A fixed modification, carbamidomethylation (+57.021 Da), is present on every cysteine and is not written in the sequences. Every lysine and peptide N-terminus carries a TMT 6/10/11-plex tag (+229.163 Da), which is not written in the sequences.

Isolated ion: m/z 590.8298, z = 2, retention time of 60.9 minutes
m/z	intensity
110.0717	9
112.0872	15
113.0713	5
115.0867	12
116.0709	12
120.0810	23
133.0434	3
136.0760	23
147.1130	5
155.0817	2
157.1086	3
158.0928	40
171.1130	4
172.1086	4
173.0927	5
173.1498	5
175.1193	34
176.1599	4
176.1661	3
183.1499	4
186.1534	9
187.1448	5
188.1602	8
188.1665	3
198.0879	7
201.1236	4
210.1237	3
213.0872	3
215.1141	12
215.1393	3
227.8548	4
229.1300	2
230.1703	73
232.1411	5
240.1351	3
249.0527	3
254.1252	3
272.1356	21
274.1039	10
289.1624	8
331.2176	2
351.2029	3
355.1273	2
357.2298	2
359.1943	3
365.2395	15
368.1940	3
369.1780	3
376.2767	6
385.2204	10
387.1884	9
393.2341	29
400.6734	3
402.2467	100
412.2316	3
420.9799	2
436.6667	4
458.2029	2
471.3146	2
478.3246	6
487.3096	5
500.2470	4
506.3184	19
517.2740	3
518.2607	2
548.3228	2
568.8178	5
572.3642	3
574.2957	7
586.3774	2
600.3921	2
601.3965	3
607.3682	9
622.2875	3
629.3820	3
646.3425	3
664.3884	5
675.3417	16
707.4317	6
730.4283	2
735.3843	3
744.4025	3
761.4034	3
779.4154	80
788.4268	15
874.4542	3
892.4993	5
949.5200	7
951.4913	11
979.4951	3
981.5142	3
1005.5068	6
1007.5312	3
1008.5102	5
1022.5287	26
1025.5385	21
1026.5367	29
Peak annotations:
112.0872	imm(R-NH3)
136.0760	imm(Y)
157.1086	y1-H2O+
158.0928	y1-NH3+
171.1130	int LG
175.1193	y1+
187.1448	int LT-CO
215.1141	y2-NH3+
215.1393	int LT
230.1703	cleaved tag
232.1411	y2+
272.1356	y3-NH3+
274.1039	int TGD
289.1624	y3+
365.2395	a1+
385.2204	y4-NH3+
387.1884	int LTGD
393.2341	b1+
402.2467	y4+
478.3246	a2+
500.2470	y5-NH3+
506.3184	b2+
517.2740	y5+
574.2957	y6+
607.3682	b3+
664.3884	b4+
675.3417	y7+
761.4034	b5-H2O+
779.4154	b5+
788.4268	y8+
892.4993	b6+
949.5200	b7+
Plausible peptides:
- YLTGDLGGR, confident
Elemental formula: C49[13C]4H86N13[15N]O16 | Calculated monoisotopic mass: 1179.6451 Da | Share of listed intensity explained: 63% | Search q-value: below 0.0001 | Observed mass: 1179.645 Da | Residues the ladder does not order: none

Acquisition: The sample was taken from Drosophila melanogaster. EdU pulse (about 10 min) or thymidine chase (30 min), formaldehyde fixation, click biotinylation, streptavidin capture; trypsin digestion, TMT10plex labelling, MudPIT LC-MS/MS on Exploris 480 (embryos) or Q Exactive HF (S2 cells), Proteome Discoverer search results. Experimental condition: extract: iPOND streptavidin pull-down of EdU-labelled nascent chromatin; multiplexed conditions: EdU pulse and thymidine chase replicates. Proteins were subjected to digestion with trypsin. Which fragmentation method? HCD.